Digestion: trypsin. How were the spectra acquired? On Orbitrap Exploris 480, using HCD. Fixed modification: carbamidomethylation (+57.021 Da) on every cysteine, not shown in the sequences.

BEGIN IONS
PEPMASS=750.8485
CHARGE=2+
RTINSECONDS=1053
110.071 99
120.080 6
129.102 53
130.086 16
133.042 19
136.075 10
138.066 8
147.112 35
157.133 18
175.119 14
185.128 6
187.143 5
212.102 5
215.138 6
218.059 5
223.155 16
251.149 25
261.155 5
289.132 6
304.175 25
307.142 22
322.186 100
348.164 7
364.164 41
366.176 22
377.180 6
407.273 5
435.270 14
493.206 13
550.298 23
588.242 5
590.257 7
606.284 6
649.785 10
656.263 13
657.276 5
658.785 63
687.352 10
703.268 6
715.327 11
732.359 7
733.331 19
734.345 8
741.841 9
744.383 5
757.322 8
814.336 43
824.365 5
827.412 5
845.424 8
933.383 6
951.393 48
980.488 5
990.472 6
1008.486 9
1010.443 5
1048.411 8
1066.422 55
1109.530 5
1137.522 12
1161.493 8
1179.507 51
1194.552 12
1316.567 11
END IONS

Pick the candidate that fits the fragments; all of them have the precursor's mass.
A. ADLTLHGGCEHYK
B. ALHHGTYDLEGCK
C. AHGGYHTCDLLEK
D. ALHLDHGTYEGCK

Option D: ALHLDHGTYEGCK. The b and y ions that match come to 2 for A, 15 for B, 2 for C and 24 for D.

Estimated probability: 0.99
Assignments: 110.071 (immonium H) | 129.102 (y1-H2O) | 130.086 (y1-NH3) | 133.042 (immonium C(cam)) | 136.075 (immonium Y) | 147.112 (y1) | 157.133 (a2) | 185.128 (b2) | 218.059 (int. GC) | 223.155 (int. LH-CO) | 251.149 (int. LH) | 289.132 (y2-H2O) | 304.175 (b3-H2O) | 307.142 (y2) | 322.186 (b3) | 364.164 (y3) | 366.176 (int. HLD) | 407.273 (a4) | 435.270 (b4) | 493.206 (y4) | 550.298 (b5) | 590.257 (y10++) | 649.785 (y11-H2O++) | 656.263 (y5) | 658.785 (y11++) | 687.352 (b6) | 715.327 (y12++) | 741.841 (precursor-H2O++) | 744.383 (b7) | 757.322 (y6) | 814.336 (y7) | 827.412 (b8-H2O) | 845.424 (b8) | 933.383 (y8-H2O) | 951.393 (y8) | 980.488 (a9) | 990.472 (b9-H2O) | 1008.486 (b9) | 1048.411 (y9-H2O) | 1066.422 (y9) | 1109.530 (a10) | 1137.522 (b10) | 1161.493 (y10-H2O) | 1179.507 (y10) | 1194.552 (b11) | 1316.567 (y11)